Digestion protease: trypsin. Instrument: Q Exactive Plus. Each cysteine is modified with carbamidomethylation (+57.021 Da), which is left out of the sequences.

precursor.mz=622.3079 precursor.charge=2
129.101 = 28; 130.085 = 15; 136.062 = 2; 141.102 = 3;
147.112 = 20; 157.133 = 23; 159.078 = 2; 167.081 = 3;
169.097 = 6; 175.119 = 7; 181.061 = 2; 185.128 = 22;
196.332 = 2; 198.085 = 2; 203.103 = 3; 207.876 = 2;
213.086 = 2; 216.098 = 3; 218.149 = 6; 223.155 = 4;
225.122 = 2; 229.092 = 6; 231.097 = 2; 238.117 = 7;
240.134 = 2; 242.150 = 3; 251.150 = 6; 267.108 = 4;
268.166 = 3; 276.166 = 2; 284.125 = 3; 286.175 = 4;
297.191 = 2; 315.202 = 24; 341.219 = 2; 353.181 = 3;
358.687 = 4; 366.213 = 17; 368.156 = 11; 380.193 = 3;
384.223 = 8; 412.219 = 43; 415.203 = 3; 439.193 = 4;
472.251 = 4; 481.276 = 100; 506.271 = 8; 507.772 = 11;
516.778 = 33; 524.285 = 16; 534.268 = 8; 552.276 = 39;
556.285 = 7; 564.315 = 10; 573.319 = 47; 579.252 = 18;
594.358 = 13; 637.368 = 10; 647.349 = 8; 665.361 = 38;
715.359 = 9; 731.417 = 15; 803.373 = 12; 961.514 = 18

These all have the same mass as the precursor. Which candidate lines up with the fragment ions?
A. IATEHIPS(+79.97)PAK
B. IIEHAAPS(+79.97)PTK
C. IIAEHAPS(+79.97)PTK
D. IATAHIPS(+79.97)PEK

Answer A: IATEHIPS(+79.97)PAK.

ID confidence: 0.99
Peak labels: 481.276 = y5-98, 573.319 = p-98^2, 552.276 = b5, 665.361 = b6, 516.778 = y10-98^2, 129.101 = y1-18, 315.202 = y3, 157.133 = a2, 185.128 = b2, 147.112 = y1, 579.252 = y5, 961.514 = y9-98, 366.213 = y7-98^2, 524.285 = a5, 731.417 = y7-98, 130.085 = y1-17, 594.358 = y6-98, 368.156 = int. TEH, 637.368 = a6, 384.223 = y4-98, 647.349 = b6-18, 534.268 = b5-18, 169.097 = int. PA, 218.149 = y2, 251.150 = int. HI, 286.175 = b3, 267.108 = int. EH, 439.193 = int. ATEH, 223.155 = int. HI-28, 268.166 = b3-18, 415.203 = y7^2, 203.103 = int. TE-28, 380.193 = int. EHI, 141.102 = int. PA-28, 297.191 = y3-18, 231.097 = int. TE, 213.086 = int. TE-18